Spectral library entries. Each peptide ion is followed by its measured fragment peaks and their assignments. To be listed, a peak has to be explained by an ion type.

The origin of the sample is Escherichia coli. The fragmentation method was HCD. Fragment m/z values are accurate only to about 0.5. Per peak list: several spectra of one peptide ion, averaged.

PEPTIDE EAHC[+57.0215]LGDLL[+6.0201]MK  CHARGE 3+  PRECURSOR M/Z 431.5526
201.14 290 b2
320.16 709 b3-18
338.18 193 b3
397.30 665 y3
480.17 999 b4-18
481.14 236 b4-18 isotope
498.20 147 b4
510.37 418 y4
511.42 69 y4 isotope
593.31 373 b5-18
594.27 129 b5-18 isotope
625.44 270 y5
626.47 86 y5 isotope
650.34 263 b6-18
651.23 138 b6-18 isotope
682.45 304 y6
683.46 78 y6 isotope
765.33 767 b7-18
766.34 273 b7-18 isotope
783.35 147 b7
Confidence in the match: 99%

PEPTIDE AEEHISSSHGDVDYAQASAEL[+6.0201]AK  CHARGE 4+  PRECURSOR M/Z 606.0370
201.11 101 b2
337.23 95 y3
466.24 123 y4
467.16 197 b4
518.39 161 b10^2
537.39 112 y5
575.92 399 b11^2
580.38 162 b5
581.42 80 b5 isotope
624.35 209 y6
683.03 999 b13^2
695.47 247 y7
764.54 123 b14^2
823.45 98 y8
1057.59 77 y10
Confidence in the match: 99%

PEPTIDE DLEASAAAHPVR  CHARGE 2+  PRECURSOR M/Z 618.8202
201.16 999 a2
229.13 545 b2
274.17 37 y2
330.27 48 a3
340.21 54 b3-18
354.34 84 y3-17
358.17 393 b3
359.26 36 b3 isotope
361.44 92 y7^2
371.26 505 y3
372.15 105 y3 isotope
404.79 125 y8^2
411.22 36 b4-18
429.23 139 b4
430.15 47 b4 isotope
440.40 185 y9^2
488.23 59 a5
491.33 43 y4-17
495.94 175 y10-18^2
498.24 87 b5-18
504.93 214 y10^2
508.44 334 y4
509.50 111 y4 isotope
569.32 86 b6-18
579.33 362 y5
587.35 35 b6
633.36 39 y6-17
640.37 45 b7-18
650.43 518 y6
651.37 133 y6 isotope
658.39 41 b7
721.45 456 y7
722.44 107 y7 isotope
729.44 36 b8
790.44 36 y8-18
808.55 898 y8
809.55 243 y8 isotope
866.49 41 b9
879.59 830 y9
880.58 255 y9 isotope
990.52 96 y10-18
1008.60 558 y10
1009.61 260 y10 isotope
Confidence in the match: 99%

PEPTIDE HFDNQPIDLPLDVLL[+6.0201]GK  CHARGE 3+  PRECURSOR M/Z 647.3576
323.22 100 y3
400.22 96 b3
430.91 219 y8^2
436.41 120 y4
514.26 131 b4
614.31 54 a5
642.32 999 b5
643.29 335 b5 isotope
852.50 50 b7
967.45 263 b8
968.41 124 b8 isotope
1080.52 101 b9
1088.66 290 y10
1089.70 142 y10 isotope
1201.75 34 y11
Confidence in the match: 99%